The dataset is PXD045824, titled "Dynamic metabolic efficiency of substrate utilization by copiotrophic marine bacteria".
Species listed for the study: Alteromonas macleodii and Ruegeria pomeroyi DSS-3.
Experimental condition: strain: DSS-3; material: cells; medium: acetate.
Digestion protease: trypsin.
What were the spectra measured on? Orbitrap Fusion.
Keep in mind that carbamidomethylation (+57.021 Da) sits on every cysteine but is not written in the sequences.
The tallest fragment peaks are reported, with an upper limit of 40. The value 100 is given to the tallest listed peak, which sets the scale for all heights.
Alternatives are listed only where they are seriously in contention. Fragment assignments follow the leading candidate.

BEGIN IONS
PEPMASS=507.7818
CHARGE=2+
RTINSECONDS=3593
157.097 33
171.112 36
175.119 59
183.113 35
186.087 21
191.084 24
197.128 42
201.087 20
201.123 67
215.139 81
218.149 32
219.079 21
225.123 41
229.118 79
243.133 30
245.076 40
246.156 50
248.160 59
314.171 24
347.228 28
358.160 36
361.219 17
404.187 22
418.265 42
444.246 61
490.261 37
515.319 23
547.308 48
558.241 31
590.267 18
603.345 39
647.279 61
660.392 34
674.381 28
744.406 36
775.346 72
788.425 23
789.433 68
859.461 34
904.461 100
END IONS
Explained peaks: y1 +R 175.119, y2 +A 246.156, b2 +GI 171.112
Candidates, best first:
  GITPTIADAR	90%
Share of listed intensity explained: 9%
Source protein: 1-deoxy-D-xylulose-5-phosphate synthase (dxs, Q5LX42)
Protein positions: 535-544
Protein's organism: Ruegeria pomeroyi
Order not shown by the fragments: G1-I2, T3-D8
Probable co-eluting peptide: GVANALEVSR [z=2] - b2 157.097, y3 361.219, y4 490.261, y5 603.345, y6 674.381, y7 788.425, y8 859.461